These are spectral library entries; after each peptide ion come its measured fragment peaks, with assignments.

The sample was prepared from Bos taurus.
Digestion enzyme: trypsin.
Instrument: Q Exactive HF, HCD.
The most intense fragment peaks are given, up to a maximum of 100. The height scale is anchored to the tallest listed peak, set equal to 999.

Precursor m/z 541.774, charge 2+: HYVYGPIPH
  147.1125/164
  156.0768/166 "y1"
  159.1128/59
  169.0976/54
  171.1126/49
  171.1490/114
  175.1191/82
  181.0614/83
  185.1650/626
  204.1348/71
  213.0329/152
  213.1593/251
  215.5971/54
  216.5984/622
  227.1031/98
  229.1192/138
  234.1238/57
  235.1196/401 "y2-18"
  240.0976/149
  240.1341/50
  249.0632/66
  249.1234/76
  251.1500/181
  253.1294/577 "y2"
  258.1090/94
  260.1974/60
  273.1347/147 "a2"
  274.1864/72
  297.1552/59
  301.1284/236 "b2"
  303.9727/116
  304.0073/75
  329.1439/68
  329.6753/591
  370.6883/159
  400.2023/114 "b3"
  402.2129/92
  403.1693/67
  403.2307/139
  410.2015/60
  419.2082/139
  427.2495/151
  429.2486/146
  432.2450/127
  437.2184/83
  455.2152/107
  524.3147/87
  556.7670/79
  563.2629/55 "b4"
  592.3049/112
  593.3003/172
  601.2900/176
  611.3189/94
  620.2855/176 "b5"
  622.3281/60
  625.3977/56
  631.3247/81
  658.3412/999
  682.8247/123
  683.3362/63
  702.3300/73
  712.3473/64
  728.3578/53
  735.3741/101
  736.3899/151
  740.3604/159
  741.3513/72
  766.3751/59
  782.4177/105 "y7"
  802.4152/135
  826.3671/58
  830.4147/168 "b7"
  837.4126/175
  873.4325/72
  945.4704/66 "y8"
Posterior probability: 99%

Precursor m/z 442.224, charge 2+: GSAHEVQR
  143.1180/20
  145.0605/27 "b2"
  154.0507/18
  158.0925/44 "y1-17"
  164.0342/108
  171.0764/32
  171.1130/45
  175.1191/180 "y1"
  181.0609/344
  185.1645/78
  188.1031/48 "a3"
  196.1435/22
  197.1286/42
  198.0871/86 "b3-18"
  199.0716/124
  199.1805/413
  209.1033/37 "internal-AH"
  216.0981/999 "b3"
  216.1331/16
  216.3459/116
  216.3719/46
  224.1395/15
  227.1758/102
  237.1245/17
  239.4378/14
  240.1345/52
  242.1508/15
  258.1448/42
  261.1574/21
  265.1192/23
  266.1492/19 "y4^2+"
  267.1073/26 "internal-HE"
  278.1237/17
  283.1758/18
  284.1603/53
  284.1967/29
  286.1515/30 "y2-17"
  296.1318/19
  301.1862/22
  303.1770/100 "y2"
  304.0045/19
  311.1723/50
  312.1560/32
  316.6681/21
  325.1625/48 "a4"
  329.1823/192
  334.6775/482 "y5^2+"
  338.2069/34
  353.1563/42 "b4"
  370.1961/173 "y6^2+"
  387.1913/19
  402.2469/238 "y3"
  404.7073/46 "y7-18^2+"
  407.2252/93
  407.5589/34
  413.7122/212 "y7^2+"
  415.7025/19
  420.8837/66
  421.2186/38
  424.7066/25
  433.2171/145 "precursor-18^2+"
  438.2478/21
  464.2536/19
  466.2411/33
  482.1996/44 "b5"
  489.7583/79
  498.7650/657
  498.8499/17
  502.6722/14
  513.2808/23 "y4-18"
  531.2889/501 "y4"
  537.7889/37
  546.3022/27
  552.3245/14
  555.3079/293
  579.3286/16
  581.2673/34 "b6"
  595.2878/33
  601.8165/17
  606.2930/38
  610.8230/157
  651.3239/18 "y5-17"
  652.3135/18
  655.2897/22
  668.3480/476 "y5"
  670.2892/49
  671.2797/16
  694.3458/17
  708.3644/21
  709.3247/24 "b7"
  739.3842/197 "y6"
  770.3344/15
  778.3546/17
  787.4698/33
  819.4011/22
  826.4163/138 "y7"
  865.4199/33
  866.4134/50
  883.4387/800 "precursor"
  883.5922/17
Posterior probability: 99%